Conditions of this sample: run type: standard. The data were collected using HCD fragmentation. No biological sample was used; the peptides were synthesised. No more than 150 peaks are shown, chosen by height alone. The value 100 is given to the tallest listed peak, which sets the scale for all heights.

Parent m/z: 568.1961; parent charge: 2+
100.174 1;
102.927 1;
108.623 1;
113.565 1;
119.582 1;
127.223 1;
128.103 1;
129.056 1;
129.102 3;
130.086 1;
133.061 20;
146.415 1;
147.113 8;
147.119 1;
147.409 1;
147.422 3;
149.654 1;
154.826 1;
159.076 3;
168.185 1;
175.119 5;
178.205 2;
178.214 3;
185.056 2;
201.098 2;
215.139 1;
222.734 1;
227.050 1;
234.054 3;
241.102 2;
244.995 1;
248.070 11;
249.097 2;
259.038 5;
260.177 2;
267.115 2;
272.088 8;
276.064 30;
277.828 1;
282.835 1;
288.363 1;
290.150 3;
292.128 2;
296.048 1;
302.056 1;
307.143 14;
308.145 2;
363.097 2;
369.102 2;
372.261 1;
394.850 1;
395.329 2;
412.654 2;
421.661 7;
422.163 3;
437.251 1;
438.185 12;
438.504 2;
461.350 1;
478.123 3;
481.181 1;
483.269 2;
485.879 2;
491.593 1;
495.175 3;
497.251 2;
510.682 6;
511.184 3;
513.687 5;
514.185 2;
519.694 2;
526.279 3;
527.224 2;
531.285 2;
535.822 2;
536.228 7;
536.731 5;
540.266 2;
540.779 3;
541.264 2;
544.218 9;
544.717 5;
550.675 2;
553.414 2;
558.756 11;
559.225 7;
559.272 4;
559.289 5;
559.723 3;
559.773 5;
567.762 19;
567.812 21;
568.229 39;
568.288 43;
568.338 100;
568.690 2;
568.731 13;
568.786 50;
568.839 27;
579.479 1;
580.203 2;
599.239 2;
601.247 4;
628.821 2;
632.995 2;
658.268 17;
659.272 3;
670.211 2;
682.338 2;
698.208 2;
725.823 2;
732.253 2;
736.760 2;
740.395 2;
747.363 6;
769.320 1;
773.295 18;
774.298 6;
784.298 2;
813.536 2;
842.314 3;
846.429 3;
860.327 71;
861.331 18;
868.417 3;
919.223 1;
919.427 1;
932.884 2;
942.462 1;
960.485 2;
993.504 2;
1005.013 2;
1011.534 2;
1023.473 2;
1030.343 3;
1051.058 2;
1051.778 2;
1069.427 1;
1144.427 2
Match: DC(cam)SDGYMC(cam)K
Assignment confidence: 0.99
Modifications: carbamidomethylation on C2 and carbamidomethylation on C8
Calculated mass: 1134.3780 Da
Precursor mass error: -0.3 ppm
Cleavages seen: 8 of 8
Fragment annotation:
ion	m/z
y1	147.11
y2	307.14
y3	438.19
y4	601.25
y5	658.27
y6	773.30
y7	860.33
y8(2+)	510.68
b2	276.06
b3	363.10
b4	478.12
b6	698.21
y1-H2O	129.10
y1-NH3	130.09
y7-H2O	842.31
y7-H2O(2+)	421.66
a2	248.07
a6	670.21
y2 iso1	308.15
y7-H2O(2+) iso1	422.16
y8(2+) iso1	511.18
y5 iso1	659.27
y6 iso1	774.30
y7 iso1	861.33